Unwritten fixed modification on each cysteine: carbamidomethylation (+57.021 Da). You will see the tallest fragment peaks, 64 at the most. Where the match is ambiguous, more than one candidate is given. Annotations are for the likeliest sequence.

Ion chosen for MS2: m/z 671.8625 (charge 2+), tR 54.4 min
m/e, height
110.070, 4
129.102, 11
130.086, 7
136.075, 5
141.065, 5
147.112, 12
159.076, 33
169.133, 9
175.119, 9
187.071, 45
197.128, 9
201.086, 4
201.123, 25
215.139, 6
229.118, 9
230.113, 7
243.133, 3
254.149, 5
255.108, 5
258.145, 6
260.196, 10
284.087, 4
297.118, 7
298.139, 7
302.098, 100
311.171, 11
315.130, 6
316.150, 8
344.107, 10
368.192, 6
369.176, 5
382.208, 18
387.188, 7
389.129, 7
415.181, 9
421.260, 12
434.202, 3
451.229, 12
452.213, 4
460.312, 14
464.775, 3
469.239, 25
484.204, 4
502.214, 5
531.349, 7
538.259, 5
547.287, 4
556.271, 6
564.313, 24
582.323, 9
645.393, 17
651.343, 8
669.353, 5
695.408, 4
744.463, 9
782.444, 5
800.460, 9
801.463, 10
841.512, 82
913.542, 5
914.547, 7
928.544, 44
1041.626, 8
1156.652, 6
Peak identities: 147.11 [y(1)]; 260.20 [y(2)]; 460.31 [y(4)]; 531.35 [y(5)]; 645.39 [y(6)]; 744.46 [y(7)]; 841.51 [y(8)]; 421.26 [y(8)^2]; 928.54 [y(9)]; 464.78 [y(9)^2]; 1041.63 [y(10)]; 1156.65 [y(11)]; 187.07 [b(2)]; 302.10 [b(3)]; 415.18 [b(4)]; 502.21 [b(5)]; 129.10 [y(1)-H2O]; 130.09 [y(1)-NH3]; 284.09 [b(3)-H2O]; 484.20 [b(5)-H2O]; 159.08 [a(2)]; 387.19 [a(4)]; 169.13 [internal PV-CO]; 197.13 [internal PV]; 201.12 [internal LS]; 229.12 [internal DL]; 298.14 [internal DLS-H2O]; 311.17 [internal PVN]; 316.15 [internal DLS]; 382.21 [internal PVNA]; 469.24 [internal PVNAS]; 582.32 [internal PVNASI]
Interpretation: DADLSPVNASIIK [0.99]
Theoretical neutral mass: 1341.7140 Da
Precursor error: -2.6 ppm
Intensity explained: 73%
Bond coverage: 10 of 12
Protein match: Multiple PDZ domain protein (MPDZ, O75970)
Protein positions: 479-491
Species: Homo sapiens

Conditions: The biological source of the sample is Homo sapiens. Sample details: clinical group: histologically normal; time: adult; material: prostate; extract: basic reversed-phase peptide fractionation; method: basic reversed-phase fractionation, LTQ Orbitrap Elite; fraction: 05. Peptides were produced with trypsin as the protease. The experiment used HCD for fragmentation.